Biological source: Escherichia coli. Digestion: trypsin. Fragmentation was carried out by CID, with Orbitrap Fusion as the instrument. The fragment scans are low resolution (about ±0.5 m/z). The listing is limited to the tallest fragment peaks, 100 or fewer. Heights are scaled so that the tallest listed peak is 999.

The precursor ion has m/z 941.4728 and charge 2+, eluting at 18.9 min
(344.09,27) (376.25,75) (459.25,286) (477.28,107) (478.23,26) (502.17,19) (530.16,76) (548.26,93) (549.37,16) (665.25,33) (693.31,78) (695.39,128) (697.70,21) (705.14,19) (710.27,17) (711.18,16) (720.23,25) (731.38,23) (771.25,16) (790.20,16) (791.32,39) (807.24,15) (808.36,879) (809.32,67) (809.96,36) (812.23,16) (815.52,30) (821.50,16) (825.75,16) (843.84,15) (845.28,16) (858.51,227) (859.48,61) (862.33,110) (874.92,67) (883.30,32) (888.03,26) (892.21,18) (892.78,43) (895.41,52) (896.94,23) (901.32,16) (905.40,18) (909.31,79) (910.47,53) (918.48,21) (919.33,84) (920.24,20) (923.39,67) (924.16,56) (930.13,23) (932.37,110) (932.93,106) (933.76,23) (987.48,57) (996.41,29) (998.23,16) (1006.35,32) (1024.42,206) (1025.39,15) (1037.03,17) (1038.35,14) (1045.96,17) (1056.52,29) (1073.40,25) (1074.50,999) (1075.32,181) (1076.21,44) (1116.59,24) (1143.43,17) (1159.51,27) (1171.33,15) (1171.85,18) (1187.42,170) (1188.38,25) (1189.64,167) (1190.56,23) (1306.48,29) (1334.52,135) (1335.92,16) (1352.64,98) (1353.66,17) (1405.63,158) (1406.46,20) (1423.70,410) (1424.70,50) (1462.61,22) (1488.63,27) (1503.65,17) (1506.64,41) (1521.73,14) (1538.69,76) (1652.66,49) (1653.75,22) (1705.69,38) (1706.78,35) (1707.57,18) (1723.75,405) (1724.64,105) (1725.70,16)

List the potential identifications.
{"(+229.16)-NDAYDSEYFATK(+229.16)": "high, 99%"}

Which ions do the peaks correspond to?
344.09 (b1), 376.25 (y1), 459.25 (b2), 477.28 (y2), 478.23 (y2 iso1), 530.16 (b3), 548.26 (y3), 549.37 (y3 iso1), 665.25 (a4), 693.31 (b4), 695.39 (y4), 791.32 (b5-NH3), 808.36 (b5), 809.32 (b5 iso1), 858.51 (y5), 859.48 (y5 iso1), 895.41 (b6), 932.37 (precursor-H2O^2), 987.48 (y6), 996.41 (a7), 1006.35 (b7-H2O), 1024.42 (b7), 1025.39 (b7 iso1), 1056.52 (y7-H2O), 1074.50 (y7), 1075.32 (y7 iso1), 1159.51 (a8), 1187.42 (b8), 1188.38 (b8 iso1), 1189.64 (y8), 1190.56 (y8 iso1), 1334.52 (b9), 1352.64 (y9), 1353.66 (y9 iso1), 1405.63 (b10), 1406.46 (b10 iso1), 1423.70 (y10), 1424.70 (y10 iso1), 1488.63 (b11-H2O), 1506.64 (b11), 1538.69 (y11)

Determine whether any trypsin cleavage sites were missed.
There are none.

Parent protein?
Glycerol kinase (glpK, P0A6F4), residues 325 to 336.

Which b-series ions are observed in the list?
b1, b2, b3, b4, b5, b6, b7, b8, b9, b10 and b11.